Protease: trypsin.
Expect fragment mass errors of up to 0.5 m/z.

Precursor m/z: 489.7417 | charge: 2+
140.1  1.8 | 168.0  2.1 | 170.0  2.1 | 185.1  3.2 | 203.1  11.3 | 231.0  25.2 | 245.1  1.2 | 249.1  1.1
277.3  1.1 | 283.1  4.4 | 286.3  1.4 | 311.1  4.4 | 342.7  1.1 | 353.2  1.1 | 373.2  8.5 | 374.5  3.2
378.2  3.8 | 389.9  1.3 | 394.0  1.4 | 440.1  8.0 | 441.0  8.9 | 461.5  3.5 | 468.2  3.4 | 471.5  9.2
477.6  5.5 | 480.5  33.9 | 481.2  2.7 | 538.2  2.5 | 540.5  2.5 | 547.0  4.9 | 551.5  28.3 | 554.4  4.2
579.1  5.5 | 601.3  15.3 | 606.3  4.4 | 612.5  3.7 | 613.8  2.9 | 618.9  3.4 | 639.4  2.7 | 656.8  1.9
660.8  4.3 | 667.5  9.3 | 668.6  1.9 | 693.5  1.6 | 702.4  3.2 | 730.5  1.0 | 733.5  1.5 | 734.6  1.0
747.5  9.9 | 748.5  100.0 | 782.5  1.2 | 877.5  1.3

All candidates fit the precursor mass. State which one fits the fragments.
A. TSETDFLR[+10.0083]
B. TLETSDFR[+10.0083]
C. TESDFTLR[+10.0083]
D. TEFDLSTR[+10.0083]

The answer is TEFDLSTR[+10.0083], option D.

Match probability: 0.99
Marked peaks:
185.1: y1
373.2: y3
601.3: y5
748.5: y6
231.0: b2
378.2: b3
606.3: b5
168.0: y1-NH3
468.2: y4-H2O
203.1: a2
480.5: parent-H2O 2+